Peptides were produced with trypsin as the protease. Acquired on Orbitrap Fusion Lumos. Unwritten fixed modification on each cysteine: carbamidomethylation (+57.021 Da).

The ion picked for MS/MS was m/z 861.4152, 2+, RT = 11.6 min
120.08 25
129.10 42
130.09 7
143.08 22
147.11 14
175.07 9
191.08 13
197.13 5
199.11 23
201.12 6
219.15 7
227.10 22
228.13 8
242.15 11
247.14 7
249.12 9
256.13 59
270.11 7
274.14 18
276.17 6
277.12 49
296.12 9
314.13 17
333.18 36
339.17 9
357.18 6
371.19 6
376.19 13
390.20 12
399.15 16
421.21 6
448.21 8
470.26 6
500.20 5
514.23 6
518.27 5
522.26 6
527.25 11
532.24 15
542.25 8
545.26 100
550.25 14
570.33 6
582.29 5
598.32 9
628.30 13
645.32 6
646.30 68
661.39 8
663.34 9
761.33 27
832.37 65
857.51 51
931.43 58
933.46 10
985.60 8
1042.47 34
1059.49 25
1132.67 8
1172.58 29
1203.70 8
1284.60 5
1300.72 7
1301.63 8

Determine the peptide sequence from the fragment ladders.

A precursor at m/z 861.4152 with charge 2+ means a neutral mass of 1720.816 Da.

y series from the C-terminal end, starting value H2O + H+ (19.018):
y1 147.11: +128.09 = K
y(n) 333.18: +186.07 = a gap that could be W, or A + D, or E + G
y(n) 448.21: +115.03 = D
y(n) 545.26: +97.05 = P
y(n) 646.30: +101.04 = T
y(n) 761.33: +115.03 = D
y(n) 832.37: +71.04 = A
y(n) 931.43: +99.06 = V
y(n) 1059.49: +128.06 = Q
y(n) 1172.58: +113.09 = L/I
y(n) 1301.63: +129.05 = E
The gap from the last y ion to the whole peptide (MH+) is 420.19, which corresponds to a stretch of undetermined residues

b series, N-terminal end first, starting from the mass of a proton (1.007):
b2 175.07: +174.06 = a gap consistent with S + S
b3 274.14: +99.07 = V
b4 421.21: +147.07 = F
b5 550.25: +129.04 = E
b6 663.34: +113.09 = L/I

So far the sequence reads [174.06 Da]VFELQVADTPD[186.07 Da]K, with masses in place of the unread parts. Read L as L or I.

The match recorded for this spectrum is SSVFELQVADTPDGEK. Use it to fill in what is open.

174.06 = SS (calculated 174.064)
186.07 = GE (calculated 186.064)
The peptide's calculated mass is 1720.816 Da.

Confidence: high
Ion assignments:
120.08 imm F
129.10 y1-H2O+
130.09 y1-NH3+
147.11 y1+
175.07 b2+
199.11 internal TP
219.15 internal VF-CO
228.13 internal QV
242.15 internal LQ
247.14 internal VF
249.12 internal FE-CO
256.13 b3-H2O+
270.11 internal PDG
274.14 b3+
277.12 internal FE
296.12 internal DTP-H2O
314.13 internal DTP
333.18 y3+
371.19 internal ELQ
376.19 internal VFE
390.20 internal FEL
399.15 internal PDGE
421.21 b4+
448.21 y4+
470.26 internal ELQV
522.26 a5+
527.25 y5-H2O+
532.24 b5-H2O+
545.26 y5+
550.25 b5+
628.30 y6-H2O+
645.32 b6-H2O+
646.30 y6+
663.34 b6+
761.33 y7+
832.37 y8+
931.43 y9+
1042.47 y10-NH3+
1059.49 y10+
1172.58 y11+
1284.60 y12-NH3+
1301.63 y12+